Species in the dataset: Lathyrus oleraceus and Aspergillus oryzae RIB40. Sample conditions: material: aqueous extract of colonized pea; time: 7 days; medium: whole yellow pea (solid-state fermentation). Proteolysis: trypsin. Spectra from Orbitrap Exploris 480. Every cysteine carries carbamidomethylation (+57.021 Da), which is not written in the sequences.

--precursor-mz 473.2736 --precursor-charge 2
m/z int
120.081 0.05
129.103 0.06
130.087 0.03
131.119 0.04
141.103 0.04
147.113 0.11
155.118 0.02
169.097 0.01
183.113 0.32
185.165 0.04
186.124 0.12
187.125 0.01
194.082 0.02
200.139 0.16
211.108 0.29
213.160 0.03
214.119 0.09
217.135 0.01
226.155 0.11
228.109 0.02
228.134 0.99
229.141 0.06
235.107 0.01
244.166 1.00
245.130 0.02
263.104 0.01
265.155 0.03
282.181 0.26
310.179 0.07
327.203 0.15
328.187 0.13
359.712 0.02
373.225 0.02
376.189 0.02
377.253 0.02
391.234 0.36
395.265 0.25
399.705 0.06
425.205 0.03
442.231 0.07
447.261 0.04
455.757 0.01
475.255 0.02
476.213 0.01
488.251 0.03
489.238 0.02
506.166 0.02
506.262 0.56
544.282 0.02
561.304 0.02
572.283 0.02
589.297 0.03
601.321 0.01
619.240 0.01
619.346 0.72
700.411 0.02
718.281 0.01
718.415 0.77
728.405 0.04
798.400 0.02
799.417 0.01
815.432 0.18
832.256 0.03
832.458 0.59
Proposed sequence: LNVIDFPK (99%)
Precursor error: -0.5 ppm
Matched intensity: 82%
Bond coverage: 7 of 7
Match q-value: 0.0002
From protein: DNA, SC023 (AO090023000905, Q2UGB5)
Location: 280-287
Species: Aspergillus oryzae
Annotation:
imm. F	120.08
y1-H2O	129.10
y1-NH3	130.09
y1	147.11
int(VI-CO)	185.17
int(NV-CO)	186.12
int(NV-CO) isotope	187.13
a2	200.14
b2-NH3	211.11
int(VI)	213.16
int(NV)	214.12
int(FP-CO)	217.14
y2-H2O	226.16
b2	228.13
int(DF-CO)	235.11
y2	244.17
int(FP)	245.13
int(DF)	263.10
y5++	310.18
b3	327.20
int(VID)	328.19
y6++	359.71
y3-H2O	373.23
int(IDF)	376.19
y3	391.23
int(NVID)	442.23
int(VIDF)	475.26
y4-H2O	488.25
y4-NH3	489.24
y4	506.26
y5	619.35
y6-H2O	700.41
y6	718.42
y7-NH3	815.43
y7	832.46